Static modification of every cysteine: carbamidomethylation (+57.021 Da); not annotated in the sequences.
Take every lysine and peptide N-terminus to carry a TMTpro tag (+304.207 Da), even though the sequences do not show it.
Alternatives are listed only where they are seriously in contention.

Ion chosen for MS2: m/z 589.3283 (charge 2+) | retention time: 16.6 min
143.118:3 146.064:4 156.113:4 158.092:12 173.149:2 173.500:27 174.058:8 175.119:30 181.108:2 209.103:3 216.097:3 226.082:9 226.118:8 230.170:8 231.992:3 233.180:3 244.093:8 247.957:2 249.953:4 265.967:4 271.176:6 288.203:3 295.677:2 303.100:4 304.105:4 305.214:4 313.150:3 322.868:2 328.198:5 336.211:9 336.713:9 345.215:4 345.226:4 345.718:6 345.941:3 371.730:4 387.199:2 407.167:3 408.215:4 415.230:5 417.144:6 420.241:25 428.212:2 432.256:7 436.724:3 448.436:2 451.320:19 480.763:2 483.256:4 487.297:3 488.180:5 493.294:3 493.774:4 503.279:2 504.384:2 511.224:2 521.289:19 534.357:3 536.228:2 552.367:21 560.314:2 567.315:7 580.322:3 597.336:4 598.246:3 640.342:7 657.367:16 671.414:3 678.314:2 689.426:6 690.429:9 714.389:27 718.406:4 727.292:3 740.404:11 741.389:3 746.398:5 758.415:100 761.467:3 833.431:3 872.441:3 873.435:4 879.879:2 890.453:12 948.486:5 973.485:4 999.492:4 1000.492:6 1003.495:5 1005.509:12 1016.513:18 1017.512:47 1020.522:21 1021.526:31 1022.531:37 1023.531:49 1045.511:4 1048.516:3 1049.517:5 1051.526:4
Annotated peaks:
ion	m/z
y1 +R	175.119
y2 +L	288.203
y3 +G	345.226
y4 +S	432.256
y5 +Q	560.314
y6 +P	657.367
y7 +T	758.415
b1 +D	420.241
b2 +T	521.289
b4 +PQ	746.398
b5 +S	833.431
b6 +G	890.453
y1-NH3	158.092
y2-NH3	271.176
y3-NH3	328.198
y4-NH3	415.230
y6-NH3	640.342
y7-H2O	740.404
y7-NH3	741.389
b2-H2O	503.279
b6-H2O	872.441
a2	493.294
a4	718.406
parent-H2O^2	580.322
PQS internal	313.150
PQSGL internal	483.256
intact tag	305.214
Putative peptide: DTPQSGLR
Confidence: high, 99%
Share of listed intensity explained: 35%; Cleavages seen: 7 of 7; Protein: Thioredoxin-related transmembrane protein 1 (Tmx1, A0A8I6A1Z5); Observed mass: 1176.642 Da

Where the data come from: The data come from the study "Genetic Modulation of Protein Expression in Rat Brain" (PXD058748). The biological source of the sample is Rattus norvegicus. Proteins were cut into peptides with trypsin. Acquired on Orbitrap Fusion with HCD.